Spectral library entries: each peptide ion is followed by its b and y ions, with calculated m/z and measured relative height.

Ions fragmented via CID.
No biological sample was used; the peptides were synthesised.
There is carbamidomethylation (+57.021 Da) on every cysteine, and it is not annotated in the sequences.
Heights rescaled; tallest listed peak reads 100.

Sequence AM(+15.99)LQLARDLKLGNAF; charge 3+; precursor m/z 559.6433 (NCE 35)
166.086(4) y1
219.080(8) b2
237.123(3) y2
325.187(1) y6++
332.164(4) b3
351.166(1) y3
381.729(1) y7++
400.726(2) b7++
408.188(1) y4
439.243(1) y8++
458.239(4) b8++
460.222(3) b4
514.781(6) b9++
517.293(7) y9++
521.272(3) y5
552.812(3) y10++
573.307(2) b5
578.829(2) b10++
609.354(19) y11++
635.371(2) b11++
644.344(2) b6
649.367(5) y6
663.882(5) b12++
673.383(24) y12++
729.925(100) y13++
756.422(71) b14++
762.451(2) y7
800.445(1) b7
803.443(6) y14++
877.478(2) y8
915.472(2) b8
1028.556(9) b9
1033.579(1) y9
1104.616(1) y10
1156.651(1) b10
1217.700(1) y11

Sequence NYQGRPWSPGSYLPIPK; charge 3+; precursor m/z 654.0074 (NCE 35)
244.166(4) y2
278.114(6) b2
284.197(2) y5++
310.151(1) b5++
357.250(16) y3
358.677(2) b6++
406.172(7) b3
409.245(1) y7++
451.717(2) b7++
454.302(4) y4
463.194(1) b4
486.282(54) y9++
495.233(15) b8++
529.798(10) y10++
543.759(5) b9++
567.386(6) y5
572.270(5) b10++
615.786(56) b11++
619.295(14) b5
671.364(10) y12++
697.318(3) b12++
716.347(1) b6
730.450(6) y6
753.860(7) b13++
777.925(54) y14++
802.386(1) b14++
817.482(5) y7
841.954(100) y15++
858.928(5) b15++
874.503(6) y8
902.427(5) b7
907.455(2) b16++
923.486(2) y16++
971.556(13) y9
989.459(18) b8
1058.588(2) y10
1086.512(1) b9
1143.533(1) b10
1230.565(3) b11
1244.667(1) y11
1341.720(1) y12

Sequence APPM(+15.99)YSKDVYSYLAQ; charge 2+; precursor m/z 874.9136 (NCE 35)
331.198(4) y3
396.191(2) b7++
413.185(3) b4
453.705(1) b8++
494.261(5) y4
503.239(1) b9++
576.249(10) b5
581.293(9) y5
587.293(2) y10++
628.287(3) b11++
663.281(6) b6
668.825(3) y11++
709.818(24) b12++
742.342(5) y12++
744.356(14) y6
766.361(62) b13++
790.869(23) y13++
791.376(23) b7
801.879(100) b14++
839.395(16) y14++
843.425(30) y7
906.403(9) b8
958.452(3) y8
1005.471(33) b9
1086.547(2) y9
1168.534(33) b10
1173.579(5) y10
1255.566(15) b11
1336.642(4) y11
1418.630(24) b12
1483.677(1) y12
1531.714(21) b13
1580.730(8) y13
1602.751(11) b14